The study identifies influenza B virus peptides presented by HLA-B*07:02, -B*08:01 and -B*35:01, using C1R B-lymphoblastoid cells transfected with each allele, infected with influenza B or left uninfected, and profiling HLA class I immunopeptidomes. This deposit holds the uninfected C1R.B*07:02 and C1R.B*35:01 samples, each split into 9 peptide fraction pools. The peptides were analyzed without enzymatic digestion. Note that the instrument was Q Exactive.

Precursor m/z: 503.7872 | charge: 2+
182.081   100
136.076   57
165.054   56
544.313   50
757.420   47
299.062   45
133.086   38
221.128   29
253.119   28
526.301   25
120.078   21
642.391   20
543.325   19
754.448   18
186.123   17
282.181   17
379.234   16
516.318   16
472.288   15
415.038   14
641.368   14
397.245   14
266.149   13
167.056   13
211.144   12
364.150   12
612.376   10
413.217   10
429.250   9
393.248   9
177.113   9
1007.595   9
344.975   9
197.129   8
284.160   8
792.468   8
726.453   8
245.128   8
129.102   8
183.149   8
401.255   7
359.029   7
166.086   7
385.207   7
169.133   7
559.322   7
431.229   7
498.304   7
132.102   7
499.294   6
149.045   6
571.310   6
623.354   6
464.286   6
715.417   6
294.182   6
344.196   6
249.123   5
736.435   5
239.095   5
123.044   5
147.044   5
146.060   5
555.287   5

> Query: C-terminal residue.
Y, that is, tyrosine.

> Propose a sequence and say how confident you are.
{"FPVSLPLAY": "high"}

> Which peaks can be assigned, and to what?
m/z 182.081: y1
m/z 253.119: y2
m/z 245.128: b2
m/z 344.196: b3
m/z 431.229: b4
m/z 544.313: b5
m/z 641.368: b6
m/z 754.448: b7
m/z 413.217: b4-H2O
m/z 526.301: b5-H2O
m/z 623.354: b6-H2O
m/z 736.435: b7-H2O
m/z 516.318: a5
m/z 726.453: a7
m/z 266.149: int. PVS-H2O
m/z 282.181: int. PLA
m/z 284.160: int. PVS
m/z 397.245: int. PVSL
m/z 136.076: Imm-Y